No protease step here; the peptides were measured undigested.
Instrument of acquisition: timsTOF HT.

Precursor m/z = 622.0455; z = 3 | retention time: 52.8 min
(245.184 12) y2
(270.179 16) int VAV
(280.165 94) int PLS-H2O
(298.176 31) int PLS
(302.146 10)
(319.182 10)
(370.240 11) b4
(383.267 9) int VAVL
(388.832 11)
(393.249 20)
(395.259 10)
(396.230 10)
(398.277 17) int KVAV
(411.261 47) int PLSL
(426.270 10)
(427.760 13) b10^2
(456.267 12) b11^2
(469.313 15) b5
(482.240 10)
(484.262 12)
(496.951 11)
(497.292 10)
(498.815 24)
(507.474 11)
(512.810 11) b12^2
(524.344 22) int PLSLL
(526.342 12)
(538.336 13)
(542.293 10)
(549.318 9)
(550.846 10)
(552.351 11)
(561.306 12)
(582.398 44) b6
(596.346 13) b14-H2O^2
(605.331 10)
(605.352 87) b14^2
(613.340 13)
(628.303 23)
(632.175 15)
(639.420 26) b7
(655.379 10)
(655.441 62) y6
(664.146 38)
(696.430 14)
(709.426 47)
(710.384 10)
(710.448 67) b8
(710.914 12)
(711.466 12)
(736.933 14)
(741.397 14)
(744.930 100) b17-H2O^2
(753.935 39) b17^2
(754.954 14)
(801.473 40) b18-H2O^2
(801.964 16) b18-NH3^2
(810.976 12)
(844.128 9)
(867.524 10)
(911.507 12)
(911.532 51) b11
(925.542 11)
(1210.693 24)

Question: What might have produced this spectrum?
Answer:
1. AKVAVLGASGGIGQPLSLLL, probability 0.99

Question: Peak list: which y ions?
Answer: y2 and y6.

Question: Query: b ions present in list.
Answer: b4, b5, b6, b7, b8, b10, b11, b12, b14 and b17.

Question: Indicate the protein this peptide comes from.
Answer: Malate dehydrogenase, mitochondrial (Mdh2, P08249), residues 25 to 44.